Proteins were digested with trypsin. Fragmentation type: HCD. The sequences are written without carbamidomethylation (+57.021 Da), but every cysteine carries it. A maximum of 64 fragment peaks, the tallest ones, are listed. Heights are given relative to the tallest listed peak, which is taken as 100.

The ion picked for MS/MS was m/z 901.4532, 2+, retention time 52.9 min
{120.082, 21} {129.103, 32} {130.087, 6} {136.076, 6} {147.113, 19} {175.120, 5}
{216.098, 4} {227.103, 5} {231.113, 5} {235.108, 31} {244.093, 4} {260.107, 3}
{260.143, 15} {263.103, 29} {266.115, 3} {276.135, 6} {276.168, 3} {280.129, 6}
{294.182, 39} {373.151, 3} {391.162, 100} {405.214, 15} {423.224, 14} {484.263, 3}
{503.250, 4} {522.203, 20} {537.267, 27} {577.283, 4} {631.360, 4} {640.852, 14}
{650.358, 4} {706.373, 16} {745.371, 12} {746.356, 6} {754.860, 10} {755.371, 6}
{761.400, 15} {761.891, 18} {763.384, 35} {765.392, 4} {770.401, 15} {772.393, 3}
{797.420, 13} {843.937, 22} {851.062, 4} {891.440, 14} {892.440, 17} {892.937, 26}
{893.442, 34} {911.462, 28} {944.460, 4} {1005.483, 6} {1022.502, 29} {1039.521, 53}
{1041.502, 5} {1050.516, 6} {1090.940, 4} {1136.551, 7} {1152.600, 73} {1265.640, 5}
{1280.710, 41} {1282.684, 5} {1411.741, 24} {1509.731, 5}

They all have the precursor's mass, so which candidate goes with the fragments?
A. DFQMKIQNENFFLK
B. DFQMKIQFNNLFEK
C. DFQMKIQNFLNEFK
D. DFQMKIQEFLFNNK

Answer: C
Matching the b and y ions to the spectrum gives 18 for A, 17 for B, 24 for C and 15 for D.

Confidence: 0.99
Interpreted peaks: b3 = 391.162; y9 = 1152.600; y8 = 1039.521; y10 = 1280.710; y2 = 294.182; b6 = 763.384; p-NH3++ iso1 = 893.442; y1-H2O = 129.103; a2 = 235.108; y8-NH3 = 1022.502; b2 = 263.103; y7 = 911.462; y4 = 537.267; p-NH3++ = 892.937; y11 = 1411.741; y13++ = 843.937; immonium F = 120.082; b4 = 522.203; y1 = 147.113; y12-NH3++ = 761.891; p-H2O++ = 892.440; y11++ = 706.373; MK internal = 260.143; y12-H2O++ = 761.400; y12++ = 770.401; y3-H2O = 405.214; y10++ = 640.852; y3 = 423.224; b7 = 891.440; y6 = 797.420; b6-H2O = 745.371; b12++ = 754.860; b6-NH3 = 746.356; b8 = 1005.483; FQ internal = 276.135; y1-NH3 = 130.087; b10 = 1265.640; y5 = 650.358; NE internal = 244.093; NE-CO internal = 216.098; b8++ = 503.250; QM internal = 260.107; b3-H2O = 373.151